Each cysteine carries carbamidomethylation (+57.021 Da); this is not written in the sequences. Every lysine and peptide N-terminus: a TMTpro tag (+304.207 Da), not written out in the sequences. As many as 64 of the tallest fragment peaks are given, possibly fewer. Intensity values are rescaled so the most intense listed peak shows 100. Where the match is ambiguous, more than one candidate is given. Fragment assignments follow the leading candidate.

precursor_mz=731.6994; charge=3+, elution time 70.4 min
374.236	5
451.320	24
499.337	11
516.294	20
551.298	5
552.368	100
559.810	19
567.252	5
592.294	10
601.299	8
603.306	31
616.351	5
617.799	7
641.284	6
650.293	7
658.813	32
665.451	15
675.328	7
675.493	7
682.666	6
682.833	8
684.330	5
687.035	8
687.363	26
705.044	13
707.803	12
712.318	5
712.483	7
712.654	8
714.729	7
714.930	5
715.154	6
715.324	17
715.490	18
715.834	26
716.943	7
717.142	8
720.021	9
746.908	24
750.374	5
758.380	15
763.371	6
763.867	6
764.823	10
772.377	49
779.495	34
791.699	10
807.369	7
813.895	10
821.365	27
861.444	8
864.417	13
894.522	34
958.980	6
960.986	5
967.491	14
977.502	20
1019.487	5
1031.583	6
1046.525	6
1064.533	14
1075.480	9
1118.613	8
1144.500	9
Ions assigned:
552.368  y(2)
772.377  b(11)-H3PO4++
779.495  y(4)
894.522  y(5)
658.813  b(9)-H3PO4++
603.306  b(3)-H3PO4
821.365  b(11)++
715.834  b(10)-H3PO4++
746.908  y(10)++
451.320  y(1)
516.294  y(6)++
977.502  b(6)-H3PO4
559.810  y(7)++
665.451  y(3)
1064.533  b(7)-H3PO4
864.417  b(5)-H3PO4
707.803  b(9)++
764.823  b(10)++
1075.480  b(6)
1144.500  b(7)-H2O
1118.613  y(7)
861.444  y(12)++
601.299  b(8)-H3PO4++
650.293  b(8)++
1031.583  y(6)
641.284  b(8)-H2O++
616.351  y(8)++
551.298  y(7)-NH3++
750.374  b(4)-H3PO4
Assignment: S(ph)NDFNISHDNITK
Conf.: 99%
PTMs: phosphorylation on S1; Chemical formula: C79[13C]14H148N21[15N]4O33P; Calculated monoisotopic mass: 2192.0760 Da; Precursor error: +0.2 ppm; Protein: Midasin (PF3D7_1434500, Q8ILB9); Measured neutral mass: 2192.076 Da; Stretches of unproven order: N2-D3, F4-N5

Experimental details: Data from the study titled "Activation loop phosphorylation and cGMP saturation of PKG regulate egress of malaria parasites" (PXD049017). The sample under study is from Plasmodium falciparum 3D7. The sample: strain: 3D7; material: schizonts; treatment: compound 2 for 2 h then washout for 15 min; extract: phosphopeptides (SMOAC TiO2 and Fe-NTA), high pH reversed-phase fraction; tmt mix: PKG-GFP control, pkg T695A and pkg T695E lines (rapamycin treated), 3 biological x 2 technical replicates; fraction: 4. Proteins were cut into peptides with trypsin. The fragmentation method was CID, and the measurements were made on Orbitrap Eclipse.